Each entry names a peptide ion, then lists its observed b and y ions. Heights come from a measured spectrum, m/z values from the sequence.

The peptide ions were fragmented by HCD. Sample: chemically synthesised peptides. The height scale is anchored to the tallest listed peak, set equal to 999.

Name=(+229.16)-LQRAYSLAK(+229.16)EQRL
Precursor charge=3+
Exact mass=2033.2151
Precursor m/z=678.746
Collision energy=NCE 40
M/Z | intensity | annotation
:-: | :-: | :-:
132.102 | 86 | y1
288.203 | 114 | y2
314.211 | 157 | b3 2+
343.254 | 428 | b1
416.262 | 999 | y3
471.313 | 257 | b2
474.777 | 86 | b6 2+
487.303 | 128 | y6 2+
531.319 | 114 | b7 2+
543.845 | 57 | y7 2+
545.304 | 71 | y4
566.837 | 57 | b8 2+
587.361 | 71 | y8 2+
668.893 | 86 | y9 2+
698.451 | 57 | b4
704.411 | 114 | y10 2+
745.466 | 271 | b9 2+
782.462 | 86 | y11 2+
809.988 | 542 | b10 2+
846.491 | 114 | y12 2+
861.514 | 157 | b5
874.017 | 799 | b11 2+
973.599 | 128 | y6
1132.668 | 157 | b8
1173.715 | 71 | y8
1407.816 | 57 | y10

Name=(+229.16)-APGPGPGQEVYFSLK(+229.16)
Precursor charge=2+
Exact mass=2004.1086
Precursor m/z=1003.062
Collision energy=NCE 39
M/Z | intensity | annotation
:-: | :-: | :-:
301.207 | 999 | b1
376.276 | 609 | y1
398.260 | 80 | b2
455.282 | 260 | b3
489.360 | 250 | y2
552.334 | 20 | b4
576.392 | 460 | y3
609.356 | 180 | b5
698.887 | 70 | y10 2+
723.460 | 390 | y4
727.398 | 10 | y11 2+
763.430 | 30 | b7
775.924 | 310 | y12 2+
804.435 | 70 | y13 2+
852.962 | 350 | y14 2+
886.524 | 500 | y5
891.489 | 40 | b8
985.592 | 270 | y6
1020.531 | 110 | b9
1114.635 | 160 | y7
1119.600 | 70 | b10
1242.693 | 70 | y8
1282.663 | 50 | b11
1299.715 | 60 | y9
1396.767 | 140 | y10
1429.731 | 30 | b12
1453.789 | 70 | y11
1516.763 | 20 | b13
1550.842 | 90 | y12
1607.863 | 40 | y13
1704.916 | 110 | y14

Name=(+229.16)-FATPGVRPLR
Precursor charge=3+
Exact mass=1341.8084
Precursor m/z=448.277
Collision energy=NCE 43
M/Z | intensity | annotation
:-: | :-: | :-:
175.119 | 934 | y1
271.182 | 149 | y4 2+
288.203 | 75 | y2
320.716 | 28 | y5 2+
377.239 | 878 | b1
385.256 | 570 | y3
397.753 | 280 | y7 2+
448.276 | 999 | b2
479.787 | 28 | b7 2+
483.796 | 75 | y9 2+
528.314 | 19 | b8 2+
541.357 | 37 | y4
549.323 | 355 | b3
584.856 | 9 | b9 2+
697.447 | 19 | y6
703.398 | 121 | b5
794.500 | 75 | y7
802.466 | 19 | b6
895.547 | 19 | y8
966.584 | 28 | y9

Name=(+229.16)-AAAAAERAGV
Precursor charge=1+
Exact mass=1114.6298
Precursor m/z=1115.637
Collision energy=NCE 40
M/Z | intensity | annotation
:-: | :-: | :-:
301.207 | 649 | b1
372.244 | 789 | b2
402.246 | 250 | y4
443.282 | 939 | b3
514.319 | 999 | b4
585.356 | 539 | b5
714.398 | 400 | b6
870.500 | 140 | b7

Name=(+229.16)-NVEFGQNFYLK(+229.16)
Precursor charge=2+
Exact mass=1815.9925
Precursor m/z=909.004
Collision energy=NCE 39
M/Z | intensity | annotation
:-: | :-: | :-:
344.213 | 999 | b1
376.276 | 879 | y1
443.282 | 470 | b2
489.360 | 490 | y2
572.324 | 919 | b3
652.423 | 380 | y3
719.393 | 300 | b4
776.414 | 210 | b5
799.492 | 220 | y4
904.473 | 220 | b6
913.534 | 210 | y5
1018.516 | 390 | b7
1098.615 | 200 | y7
1165.584 | 230 | b8
1245.683 | 140 | y8
1328.647 | 120 | b9
1374.725 | 120 | y9
1441.731 | 60 | b10
1473.794 | 70 | y10

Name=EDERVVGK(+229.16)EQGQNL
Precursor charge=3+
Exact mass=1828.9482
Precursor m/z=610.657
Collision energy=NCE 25
M/Z | intensity | annotation
:-: | :-: | :-:
132.102 | 71 | y1
246.145 | 424 | y2
374.203 | 40 | y3
431.225 | 71 | y4
551.806 | 182 | y8 2+
559.283 | 40 | y5
571.822 | 313 | b8 2+
601.341 | 151 | y9 2+
629.289 | 121 | b5
636.343 | 313 | b9 2+
700.373 | 666 | b10 2+
728.357 | 293 | b6
728.883 | 282 | b11 2+
792.913 | 999 | b12 2+
849.934 | 373 | b13 2+

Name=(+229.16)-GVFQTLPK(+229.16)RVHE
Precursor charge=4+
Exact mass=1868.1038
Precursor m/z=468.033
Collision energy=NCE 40
M/Z | intensity | annotation
:-: | :-: | :-:
148.060 | 70 | y1
285.119 | 100 | y2
287.192 | 290 | b1
332.205 | 20 | y6 3+
384.188 | 10 | y3
386.260 | 999 | b2
497.803 | 829 | y6 2+
529.005 | 20 | b10 3+
533.328 | 420 | b3
554.345 | 160 | y7 2+
574.691 | 10 | b11 3+
604.869 | 340 | y8 2+
661.387 | 220 | b4
668.899 | 60 | y9 2+
762.435 | 80 | b5
994.600 | 30 | y6

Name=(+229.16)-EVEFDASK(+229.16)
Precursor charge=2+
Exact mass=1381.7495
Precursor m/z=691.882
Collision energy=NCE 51
M/Z | intensity | annotation
:-: | :-: | :-:
359.213 | 999 | b1
376.276 | 120 | y1
458.281 | 250 | b2
463.308 | 80 | y2
534.345 | 100 | y3
587.324 | 220 | b3
649.372 | 20 | y4
734.392 | 30 | b4
849.419 | 110 | b5